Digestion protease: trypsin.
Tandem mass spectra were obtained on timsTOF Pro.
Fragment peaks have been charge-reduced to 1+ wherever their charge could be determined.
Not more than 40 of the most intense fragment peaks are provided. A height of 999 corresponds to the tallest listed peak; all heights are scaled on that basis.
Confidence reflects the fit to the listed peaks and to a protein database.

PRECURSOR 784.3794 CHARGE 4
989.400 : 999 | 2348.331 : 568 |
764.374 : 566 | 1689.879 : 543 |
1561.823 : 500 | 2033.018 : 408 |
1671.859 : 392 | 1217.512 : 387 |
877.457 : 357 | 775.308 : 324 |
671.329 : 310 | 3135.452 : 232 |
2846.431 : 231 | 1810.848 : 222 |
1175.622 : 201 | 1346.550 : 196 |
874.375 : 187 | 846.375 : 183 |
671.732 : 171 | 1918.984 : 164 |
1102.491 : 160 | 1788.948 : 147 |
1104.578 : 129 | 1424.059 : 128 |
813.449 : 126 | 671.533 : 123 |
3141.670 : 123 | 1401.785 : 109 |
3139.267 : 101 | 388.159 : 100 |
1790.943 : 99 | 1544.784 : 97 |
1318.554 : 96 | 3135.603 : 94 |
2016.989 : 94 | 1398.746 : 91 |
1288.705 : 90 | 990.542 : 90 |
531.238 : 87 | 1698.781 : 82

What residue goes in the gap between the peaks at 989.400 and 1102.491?
The gap comes to 113.091. The residue that fits is leucine or isoleucine (L/I), residue mass 113.084.

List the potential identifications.
FM[Oxidation]HVEDVDIDEVQC[Carbamidomethyl]ILANLIYM[Oxidation]GHIK
Conf.: 99%

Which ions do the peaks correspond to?
388.16 → b6(2+)
531.24 → b4
764.37 → y6
775.31 → b6
846.38 → a7
874.38 → b7
877.46 → y7
989.40 → b8
990.54 → y8
1102.49 → b9
1104.58 → y9
1175.62 → y10
1217.51 → b10
1288.71 → y11
1318.55 → a11
1346.55 → b11
1401.79 → y12
1544.78 → y13-17
1561.82 → y13
1689.88 → y14
1788.95 → y15
2033.02 → y17

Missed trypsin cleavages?
No, none.

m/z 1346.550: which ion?
m/z 1346.550, ion b11, the first 11 residues (FMHVEDVDIDE), charge 1+.